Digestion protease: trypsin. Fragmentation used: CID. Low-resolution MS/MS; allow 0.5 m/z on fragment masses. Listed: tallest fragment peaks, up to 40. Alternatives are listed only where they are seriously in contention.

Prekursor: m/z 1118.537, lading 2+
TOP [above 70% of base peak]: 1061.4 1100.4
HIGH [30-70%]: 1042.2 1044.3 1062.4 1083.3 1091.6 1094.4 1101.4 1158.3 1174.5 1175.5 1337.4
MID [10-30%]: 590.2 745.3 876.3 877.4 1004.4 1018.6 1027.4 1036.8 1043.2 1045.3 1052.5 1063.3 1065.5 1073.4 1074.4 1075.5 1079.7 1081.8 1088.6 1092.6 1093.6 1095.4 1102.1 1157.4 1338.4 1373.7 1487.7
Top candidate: TVEYNEYYLGQMNELLTR (confidence 0.90)
Mods: none | Chemical formula: C99H150N24O33S | Theoretical neutral mass: 2235.0518 Da | Explained intensity: 31% | Bonds covered: 7 of 17 | Observed mass: 2235.059 Da | Order not fixed by the main ion series: T1-V2, E3-Y7, N13-R18
Assignments: b5-NH3+ 590.2, y6+ 745.3, y7+ 876.3, y8+ 1004.4, y16++ 1018.6, b8-H2O+ 1044.3, y9+ 1061.4, b9-H2O+ 1157.4, y10+ 1174.5, y11+ 1337.4, y11+ isotope 1338.4